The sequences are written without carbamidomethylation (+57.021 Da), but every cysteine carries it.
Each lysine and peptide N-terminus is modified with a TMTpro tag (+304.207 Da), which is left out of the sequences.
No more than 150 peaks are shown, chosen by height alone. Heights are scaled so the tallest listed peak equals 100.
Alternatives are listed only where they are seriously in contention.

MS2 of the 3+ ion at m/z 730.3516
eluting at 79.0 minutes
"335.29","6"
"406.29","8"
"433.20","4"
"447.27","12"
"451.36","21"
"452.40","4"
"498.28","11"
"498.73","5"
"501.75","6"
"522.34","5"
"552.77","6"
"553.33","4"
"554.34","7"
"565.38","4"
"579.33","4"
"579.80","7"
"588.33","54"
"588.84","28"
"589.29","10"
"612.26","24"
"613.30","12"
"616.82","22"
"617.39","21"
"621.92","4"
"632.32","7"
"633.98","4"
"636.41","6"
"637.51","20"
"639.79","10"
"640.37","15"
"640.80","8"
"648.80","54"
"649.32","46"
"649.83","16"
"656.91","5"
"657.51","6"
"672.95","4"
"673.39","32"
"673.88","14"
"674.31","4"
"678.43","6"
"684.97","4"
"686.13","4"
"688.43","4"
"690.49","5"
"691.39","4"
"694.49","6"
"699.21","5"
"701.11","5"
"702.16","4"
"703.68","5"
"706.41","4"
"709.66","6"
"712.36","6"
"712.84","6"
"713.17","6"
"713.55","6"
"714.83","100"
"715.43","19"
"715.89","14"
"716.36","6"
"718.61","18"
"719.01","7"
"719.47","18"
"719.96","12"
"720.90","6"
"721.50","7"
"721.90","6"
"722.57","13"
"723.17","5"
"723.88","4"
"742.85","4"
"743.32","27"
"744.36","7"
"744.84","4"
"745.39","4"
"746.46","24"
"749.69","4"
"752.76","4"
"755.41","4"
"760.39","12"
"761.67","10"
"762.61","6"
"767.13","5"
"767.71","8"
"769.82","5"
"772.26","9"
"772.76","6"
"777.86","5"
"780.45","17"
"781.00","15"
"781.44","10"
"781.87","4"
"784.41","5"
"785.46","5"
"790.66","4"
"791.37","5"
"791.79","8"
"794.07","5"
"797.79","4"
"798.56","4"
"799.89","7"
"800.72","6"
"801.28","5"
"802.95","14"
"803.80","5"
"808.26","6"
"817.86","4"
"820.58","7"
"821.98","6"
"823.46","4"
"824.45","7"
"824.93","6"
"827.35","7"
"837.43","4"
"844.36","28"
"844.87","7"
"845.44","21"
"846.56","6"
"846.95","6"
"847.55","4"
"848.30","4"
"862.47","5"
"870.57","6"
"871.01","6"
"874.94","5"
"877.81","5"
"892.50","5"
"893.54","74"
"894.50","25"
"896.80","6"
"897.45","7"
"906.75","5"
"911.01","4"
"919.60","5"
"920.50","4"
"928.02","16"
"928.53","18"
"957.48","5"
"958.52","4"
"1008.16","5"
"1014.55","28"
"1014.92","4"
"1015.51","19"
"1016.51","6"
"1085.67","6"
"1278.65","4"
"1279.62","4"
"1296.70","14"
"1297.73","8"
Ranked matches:
1. TPENFPNAGLTMNYCR, probability 99%
PTMs: only the fixed ones; Elemental formula: C88[13C]7H146N24[15N]2O29S2; Theoretical neutral mass: 2188.0366 Da; Intensity explained: 40%; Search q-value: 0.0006; From protein: Plasminogen (PLG, P12545); Position in protein: 412-427; Stretches of unproven order: P2-E3, P6-A8, C15-R16
Fragment ions:
406.29	b(1)
498.28	y(3)
588.33	b(8)(2+)
612.26	y(4)
613.30	y(4) 13C
616.82	b(9)(2+)
632.32	b(3)
639.79	y(11)-H2O(2+)
648.80	y(11)(2+)
673.39	b(10)(2+)
714.83	b(11)-H2O(2+)
722.57	y(12)(2+)
743.32	y(5)
744.36	y(5) 13C
746.46	b(4)
780.45	b(12)-H2O(2+)
844.36	y(6)
893.54	b(5)
894.50	b(5) 13C
928.02	b(14)(2+)
957.48	y(7)
958.52	y(7) 13C
1014.55	y(8)
1296.70	y(11)
1297.73	y(11) 13C

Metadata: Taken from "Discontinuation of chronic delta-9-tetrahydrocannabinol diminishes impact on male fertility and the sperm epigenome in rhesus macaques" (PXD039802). Sample: Macaca mulatta. Sample details: run type: fraction series; material: seminal fluid; mixed conditions: pre-THC, moderate THC, heavy THC and post-discontinuation samples plus pooled reference. The protease used was trypsin. Measured on Orbitrap Fusion. Fragment tolerance: 0.5 m/z.